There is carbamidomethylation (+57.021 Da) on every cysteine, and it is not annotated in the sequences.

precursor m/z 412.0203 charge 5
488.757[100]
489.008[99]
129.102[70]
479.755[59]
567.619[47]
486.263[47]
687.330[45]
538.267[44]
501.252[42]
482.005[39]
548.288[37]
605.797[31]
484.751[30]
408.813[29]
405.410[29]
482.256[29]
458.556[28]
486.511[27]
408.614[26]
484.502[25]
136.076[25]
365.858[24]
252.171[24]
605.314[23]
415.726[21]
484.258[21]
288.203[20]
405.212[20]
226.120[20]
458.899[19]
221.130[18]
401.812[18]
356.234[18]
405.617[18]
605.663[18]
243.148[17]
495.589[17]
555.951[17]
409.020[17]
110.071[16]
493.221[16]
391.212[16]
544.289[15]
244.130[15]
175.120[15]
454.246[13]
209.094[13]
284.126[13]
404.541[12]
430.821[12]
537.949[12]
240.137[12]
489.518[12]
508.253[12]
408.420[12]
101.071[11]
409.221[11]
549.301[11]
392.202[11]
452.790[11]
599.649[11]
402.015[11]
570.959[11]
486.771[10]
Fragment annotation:
y1 175.120
y2 288.203
y6^2 415.726
y7^2 479.755
y8^2 548.288
y8^3 365.858
y9^2 605.797
y10^2 687.330
y10^3 458.556
y11^3 501.252
y13^3 567.619
y14^3 605.314
b2 243.148
b2-NH3 226.120
parent-H2O^5 408.420
parent-NH3^5 408.614
imm(Q) 101.071
imm(H) 110.071
imm(Y) 136.076
parent-NH3^5 13C 408.813
Hits:
1. NKLAQKYDHQREQELR - 99%
Chemical formula: C87H142N30O28
Monoisotopic mass: 2055.0610 Da
Mass error: +2.0 ppm
Intensity explained: 35%
Species: Homo sapiens
Precursor neutral mass: 2055.065 Da

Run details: Taxonomy: Homo sapiens. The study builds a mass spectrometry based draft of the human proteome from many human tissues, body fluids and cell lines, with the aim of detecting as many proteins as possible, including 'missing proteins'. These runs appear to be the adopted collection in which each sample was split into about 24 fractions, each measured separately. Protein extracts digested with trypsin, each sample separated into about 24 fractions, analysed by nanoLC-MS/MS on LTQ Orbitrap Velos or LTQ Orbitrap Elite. enzyme=trypsin. The data were collected using HCD fragmentation.